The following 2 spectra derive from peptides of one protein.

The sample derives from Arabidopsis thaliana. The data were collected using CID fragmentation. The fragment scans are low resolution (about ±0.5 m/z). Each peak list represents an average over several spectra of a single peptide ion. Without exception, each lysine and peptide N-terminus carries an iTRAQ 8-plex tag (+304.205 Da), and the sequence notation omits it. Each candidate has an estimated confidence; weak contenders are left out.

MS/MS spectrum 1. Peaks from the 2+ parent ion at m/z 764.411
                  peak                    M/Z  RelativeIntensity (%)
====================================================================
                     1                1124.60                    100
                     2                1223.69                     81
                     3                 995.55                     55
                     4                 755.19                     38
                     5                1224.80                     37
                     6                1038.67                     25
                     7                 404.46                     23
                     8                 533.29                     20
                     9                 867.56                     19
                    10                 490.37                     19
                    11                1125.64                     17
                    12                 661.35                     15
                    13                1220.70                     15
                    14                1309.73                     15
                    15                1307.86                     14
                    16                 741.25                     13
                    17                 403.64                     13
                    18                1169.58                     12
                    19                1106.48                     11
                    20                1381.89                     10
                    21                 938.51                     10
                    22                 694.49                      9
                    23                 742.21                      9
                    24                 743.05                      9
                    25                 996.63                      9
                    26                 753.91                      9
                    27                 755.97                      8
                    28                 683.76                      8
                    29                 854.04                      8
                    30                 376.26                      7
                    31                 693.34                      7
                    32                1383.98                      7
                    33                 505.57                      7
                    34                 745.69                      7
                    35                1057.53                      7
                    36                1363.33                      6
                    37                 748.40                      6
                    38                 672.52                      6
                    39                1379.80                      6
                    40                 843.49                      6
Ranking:
- VEGATFEMLAR [very strong, 99%]
Annotation:
| m/z | ion |
|---|---|
| 376.26 | a1 |
| 404.46 | b1 |
| 490.37 | y4 |
| 505.57 | a2 |
| 533.29 | b2 |
| 661.35 | b4 |
| 748.40 | y6-18 |
| 755.19 | precursor-18^2 |
| 867.56 | y7 |
| 938.51 | y8 |
| 995.55 | y9 |
| 996.63 | y9 13C |
| 1038.67 | b7 |
| 1106.48 | y10-18 |
| 1124.60 | y10 |
| 1125.64 | y10 13C |
| 1169.58 | b8 |

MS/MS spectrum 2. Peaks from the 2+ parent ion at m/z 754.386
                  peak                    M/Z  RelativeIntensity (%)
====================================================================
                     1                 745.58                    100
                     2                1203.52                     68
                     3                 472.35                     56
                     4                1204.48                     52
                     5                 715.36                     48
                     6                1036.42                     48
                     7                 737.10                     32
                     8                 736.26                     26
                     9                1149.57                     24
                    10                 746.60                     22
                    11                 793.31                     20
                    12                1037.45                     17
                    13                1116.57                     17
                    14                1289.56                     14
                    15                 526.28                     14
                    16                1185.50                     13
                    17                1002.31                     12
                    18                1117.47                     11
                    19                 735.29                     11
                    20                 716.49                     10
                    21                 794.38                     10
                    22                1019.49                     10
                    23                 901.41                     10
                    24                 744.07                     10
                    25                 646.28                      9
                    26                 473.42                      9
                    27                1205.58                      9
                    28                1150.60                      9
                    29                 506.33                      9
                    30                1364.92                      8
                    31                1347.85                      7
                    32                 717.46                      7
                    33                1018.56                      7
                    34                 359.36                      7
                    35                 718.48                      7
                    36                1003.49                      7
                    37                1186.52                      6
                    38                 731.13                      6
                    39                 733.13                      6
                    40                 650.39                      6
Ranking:
- SNTGEGGELPSR [very strong, 99%]
Annotation:
| m/z | ion |
|---|---|
| 359.36 | y3 |
| 472.35 | y4 |
| 473.42 | y4 13C |
| 506.33 | b2 |
| 646.28 | b4-18 |
| 715.36 | y7 |
| 716.49 | y7 13C |
| 745.58 | precursor-18^2 |
| 793.31 | b5 |
| 794.38 | b5 13C |
| 901.41 | y9 |
| 1002.31 | y10 |
| 1003.49 | y10 13C |
| 1018.56 | b8-18 |
| 1019.49 | b8-17 |
| 1036.42 | b8 |
| 1037.45 | b8 13C |
| 1116.57 | y11 |
| 1117.47 | y11 13C |
| 1149.57 | b9 |
| 1150.60 | b9 13C |

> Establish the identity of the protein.
Glutamate synthase 1 [NADH], chloroplastic (GLT1, Q9LV03).